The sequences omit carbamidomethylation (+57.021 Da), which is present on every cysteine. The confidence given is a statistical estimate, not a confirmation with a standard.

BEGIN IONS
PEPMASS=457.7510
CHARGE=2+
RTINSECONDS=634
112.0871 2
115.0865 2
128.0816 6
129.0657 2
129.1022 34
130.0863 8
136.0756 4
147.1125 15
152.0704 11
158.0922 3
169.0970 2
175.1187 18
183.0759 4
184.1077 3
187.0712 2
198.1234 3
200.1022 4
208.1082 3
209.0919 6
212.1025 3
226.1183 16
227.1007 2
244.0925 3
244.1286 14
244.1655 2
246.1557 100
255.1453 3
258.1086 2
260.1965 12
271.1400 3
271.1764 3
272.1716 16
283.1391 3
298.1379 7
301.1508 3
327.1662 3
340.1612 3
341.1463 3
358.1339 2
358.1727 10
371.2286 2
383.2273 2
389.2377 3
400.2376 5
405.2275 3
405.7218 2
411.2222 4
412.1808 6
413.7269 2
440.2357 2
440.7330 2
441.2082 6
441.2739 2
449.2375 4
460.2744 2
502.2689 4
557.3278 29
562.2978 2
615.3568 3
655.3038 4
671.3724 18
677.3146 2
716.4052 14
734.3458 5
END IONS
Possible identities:
1. N[Deamidated]KNPAEIK	almost certain, 99%
Modified residues: deamidation on N1; Formula: C39H67N11O14; Precursor error: +0.6 ppm; Explained intensity: 43%; Backbone bonds with an ion: 7 of 7
Ion assignments:
147.1125	y1
260.1965	y2
389.2377	y3
460.2744	y4
557.3278	y5
671.3724	y6
400.2376	y7++
244.1286	b2
358.1727	b3
655.3038	b6
129.1022	y1-H2O
130.0863	y1-NH3
371.2286	y3-H2O
226.1183	b2-H2O
227.1007	b2-NH3
340.1612	b3-H2O
341.1463	b3-NH3
449.2375	parent-NH3++
283.1391	NPA internal
298.1379	PAE internal
411.2222	PAEI internal
412.1808	NPAE internal

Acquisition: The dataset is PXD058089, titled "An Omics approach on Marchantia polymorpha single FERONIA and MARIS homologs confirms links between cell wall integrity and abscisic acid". The sample originates from Marchantia polymorpha. The peptides result from digestion with trypsin. Instrument: Q Exactive Plus; fragmentation: HCD.